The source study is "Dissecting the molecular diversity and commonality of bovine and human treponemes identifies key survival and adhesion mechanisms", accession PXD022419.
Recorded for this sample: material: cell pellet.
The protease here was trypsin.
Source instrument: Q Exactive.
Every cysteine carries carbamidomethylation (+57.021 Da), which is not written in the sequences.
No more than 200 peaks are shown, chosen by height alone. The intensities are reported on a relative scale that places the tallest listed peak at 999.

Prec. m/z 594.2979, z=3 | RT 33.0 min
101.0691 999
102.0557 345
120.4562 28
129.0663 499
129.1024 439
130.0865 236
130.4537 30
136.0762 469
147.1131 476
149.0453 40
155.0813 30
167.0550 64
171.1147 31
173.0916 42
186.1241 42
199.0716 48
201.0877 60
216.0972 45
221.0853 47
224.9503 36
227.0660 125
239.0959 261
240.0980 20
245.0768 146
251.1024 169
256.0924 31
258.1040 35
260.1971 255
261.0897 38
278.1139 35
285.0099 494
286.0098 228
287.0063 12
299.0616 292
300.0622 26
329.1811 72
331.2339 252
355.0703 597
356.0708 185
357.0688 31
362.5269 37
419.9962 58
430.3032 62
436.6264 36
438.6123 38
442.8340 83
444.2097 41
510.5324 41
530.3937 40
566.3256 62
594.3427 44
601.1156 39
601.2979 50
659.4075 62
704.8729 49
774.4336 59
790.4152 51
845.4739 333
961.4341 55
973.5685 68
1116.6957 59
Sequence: GAEDYNTGKADASAVAIK
Confidence: very strong
Modified residues: none
Calculated mass: 1779.8639 Da
Error: +4.5 ppm
Share of listed intensity explained: 61%
Cleavages seen: 11 of 17
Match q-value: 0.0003
Precursor neutral mass: 1779.872 Da
Ions assigned:
- a_2, 101.0691
- imm. E, 102.0557
- b_2, 129.0663
- y_1-H2O, 129.1024
- y_1-NH3, 130.0865
- imm. Y, 136.0762
- y_1, 147.1131
- internal-AV, 171.1147
- internal-AE-CO, 173.0916
- internal-GK, 186.1241
- internal-AE, 201.0877
- internal-NT, 216.0972
- internal-ED-H2O, 227.0660
- internal-ED, 245.0768
- y_2, 260.1971
- internal-YN, 278.1139
- internal-ASAV, 329.1811
- y_3, 331.2339
- y_4, 430.3032
- y_12++, 566.3256
- y_7, 659.4075
- y_14++, 704.8729
- y_8, 774.4336
- y_9, 845.4739
- y_10, 973.5685